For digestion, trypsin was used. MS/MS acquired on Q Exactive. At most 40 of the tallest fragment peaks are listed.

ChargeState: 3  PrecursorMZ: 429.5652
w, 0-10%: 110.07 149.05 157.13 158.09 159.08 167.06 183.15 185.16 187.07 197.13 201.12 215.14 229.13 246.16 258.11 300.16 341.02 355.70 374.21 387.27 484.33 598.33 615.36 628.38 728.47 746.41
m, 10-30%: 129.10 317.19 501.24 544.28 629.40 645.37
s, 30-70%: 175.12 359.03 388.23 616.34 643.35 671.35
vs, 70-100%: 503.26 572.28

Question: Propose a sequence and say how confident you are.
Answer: TRGDAAVLDAAAR
P(correct): 0.99
Other possibilities: none close

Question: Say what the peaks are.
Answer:
b3^2	158.09
int(DA-CO)	159.08
y1	175.12
int(DA)	187.07
y2-NH3	229.13
y2	246.16
int(DAA)	258.11
y3-NH3	300.16
y3	317.19
y4	388.23
b5	501.24
y5	503.26
a6	544.28
b6	572.28
y6-H2O	598.33
y6	616.34
a7	643.35
b7	671.35